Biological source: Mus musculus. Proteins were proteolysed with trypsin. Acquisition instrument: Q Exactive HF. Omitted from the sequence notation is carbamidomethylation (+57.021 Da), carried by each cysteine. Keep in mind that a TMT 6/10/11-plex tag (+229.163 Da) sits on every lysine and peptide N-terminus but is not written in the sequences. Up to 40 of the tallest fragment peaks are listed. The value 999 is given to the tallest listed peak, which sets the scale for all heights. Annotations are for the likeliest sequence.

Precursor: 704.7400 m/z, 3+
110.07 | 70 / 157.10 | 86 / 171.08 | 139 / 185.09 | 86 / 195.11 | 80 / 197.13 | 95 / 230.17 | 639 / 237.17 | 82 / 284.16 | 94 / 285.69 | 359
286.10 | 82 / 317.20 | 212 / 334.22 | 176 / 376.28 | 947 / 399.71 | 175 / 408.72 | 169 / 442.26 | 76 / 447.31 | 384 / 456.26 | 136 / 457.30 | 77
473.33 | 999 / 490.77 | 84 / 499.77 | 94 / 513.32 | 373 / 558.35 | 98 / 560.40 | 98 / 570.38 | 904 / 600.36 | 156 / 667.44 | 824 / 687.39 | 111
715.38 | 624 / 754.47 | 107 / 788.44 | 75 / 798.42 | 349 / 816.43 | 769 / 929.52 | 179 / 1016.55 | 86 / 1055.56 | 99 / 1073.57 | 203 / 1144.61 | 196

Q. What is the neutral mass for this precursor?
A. 2111.198 Da = 3 × (m/z − 1.00728).

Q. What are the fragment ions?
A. 376.28 = y1 +K, 473.33 = y2 +P, 237.17 = y2^2, 570.38 = y3 +P, 285.69 = y3^2, 667.44 = y4 +P, 334.22 = y4^2, 754.47 = y5 +S, 317.20 = b1 +S, 513.32 = b3 +PV, 600.36 = b4 +S, 715.38 = b5 +D, 816.43 = b6 +T, 929.52 = b7 +L, 1016.55 = b8 +S, 1073.57 = b9 +G, 1144.61 = b10 +A, 798.42 = b6-H2O, 1055.56 = b9-H2O, 687.39 = a5, 788.44 = a6, 157.10 = internal-SP-CO, 185.09 = internal-SP, 195.11 = internal-PP, 197.13 = internal-PV, 284.16 = internal-PVS, 230.17 = intact tag

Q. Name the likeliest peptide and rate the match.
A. SPVSDTLSGALTSPPPK
Estimated confidence: 99%